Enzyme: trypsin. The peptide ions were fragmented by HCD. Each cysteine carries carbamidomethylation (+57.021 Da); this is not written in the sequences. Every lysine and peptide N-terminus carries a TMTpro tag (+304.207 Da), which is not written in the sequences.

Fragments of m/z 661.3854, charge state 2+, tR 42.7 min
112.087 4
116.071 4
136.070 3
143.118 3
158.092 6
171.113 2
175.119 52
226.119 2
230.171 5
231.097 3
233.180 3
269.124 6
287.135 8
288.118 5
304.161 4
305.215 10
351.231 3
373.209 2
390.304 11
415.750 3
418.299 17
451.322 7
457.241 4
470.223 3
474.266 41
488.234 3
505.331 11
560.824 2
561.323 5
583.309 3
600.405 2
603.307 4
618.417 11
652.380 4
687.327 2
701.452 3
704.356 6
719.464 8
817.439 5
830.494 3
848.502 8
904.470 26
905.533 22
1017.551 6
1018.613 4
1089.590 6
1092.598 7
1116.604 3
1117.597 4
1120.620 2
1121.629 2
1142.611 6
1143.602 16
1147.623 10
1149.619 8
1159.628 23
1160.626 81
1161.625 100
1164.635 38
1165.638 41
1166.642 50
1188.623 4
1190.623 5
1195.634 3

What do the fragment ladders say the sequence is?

For the precursor at m/z 661.3854 in charge state 2+, the neutral mass is 1320.756 Da.

y fragments, read from the C-terminus, starting with one water and one proton (19.018):
y1 175.119: +156.101 = R
y2 304.161: +129.042 = E
y4 474.266: +170.105 = a gap that may be A + V, or G + L/I (this step gives no order)
y5 603.307: +129.041 = E
y6 704.356: +101.049 = T
y7 817.439: +113.083 = L/I
y8 904.470: +87.031 = S
Final y -> MH+: 417.29 = L/I with the terminal +304.21

b series, N-terminal end first, starting from the mass of a proton (1.007):
b1 418.299: +417.292 = L/I with the terminal +304.21
b2 505.331: +87.032 = S
b3 618.417: +113.086 = L/I
b4 719.464: +101.047 = T
b5 848.502: +129.038 = E
b6 905.533: +57.031 = G
b7 1018.613: +113.080 = L/I
Beyond the last b ion, up to the whole peptide (MH+, less water): 285.14 = a gap that may be E + R, or V + W (this step gives no order)

With a calculated mass of 1320.757 Da, ISITEGIER is the matched peptide. The mass differences alone cannot distinguish L from I.

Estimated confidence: very strong
Ions assigned:
  175.12 y1
  304.16 y2
  474.27 y4
  603.31 y5
  704.36 y6
  817.44 y7
  904.47 y8
  418.30 b1
  505.33 b2
  618.42 b3
  719.46 b4
  848.50 b5
  905.53 b6
  1018.61 b7
  158.09 y1-NH3
  287.14 y2-NH3
  457.24 y4-NH3
  687.33 y6-NH3
  600.41 b3-H2O
  701.45 b4-H2O
  830.49 b5-H2O
  390.30 a1
  652.38 parent-H2O²⁺
  288.12 internal TEG
  112.09 imm. R-NH3
  305.22 cleaved tag